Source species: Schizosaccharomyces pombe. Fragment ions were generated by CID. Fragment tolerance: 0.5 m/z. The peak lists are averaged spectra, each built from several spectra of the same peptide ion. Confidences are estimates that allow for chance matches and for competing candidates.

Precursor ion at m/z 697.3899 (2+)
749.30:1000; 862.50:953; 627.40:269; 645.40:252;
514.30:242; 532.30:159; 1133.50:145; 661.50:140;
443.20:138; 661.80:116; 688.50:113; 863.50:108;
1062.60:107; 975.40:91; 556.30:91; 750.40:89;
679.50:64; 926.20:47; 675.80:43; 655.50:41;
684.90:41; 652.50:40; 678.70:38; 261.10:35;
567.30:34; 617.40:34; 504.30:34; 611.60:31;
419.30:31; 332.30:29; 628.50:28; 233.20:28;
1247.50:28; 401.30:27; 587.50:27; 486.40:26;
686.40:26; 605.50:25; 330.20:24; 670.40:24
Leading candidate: FLASILPYENVK [99%]
Modified residues: none
Monoisotopic mass: 1392.7653 Da
Bond coverage: 6 of 11
Protein: U3 small nucleolar RNA-associated protein 20 (utp20, O60055)
Location: 1967-1978
Peak identities: 233.20 a2, 261.10 b2, 332.30 b3, 401.30 b4-H2O, 419.30 b4, 504.30 a5, 514.30 b5-H2O, 532.30 b5, 567.30 y10(2+), 617.40 a6, 627.40 b6-H2O, 628.50 b6-H2O iso1, 645.40 b6, 652.50 y5, 688.50 p-H2O(2+), 749.30 y6, 750.40 y6 iso1, 862.50 y7, 863.50 y7 iso1, 975.40 y8, 1062.60 y9, 1133.50 y10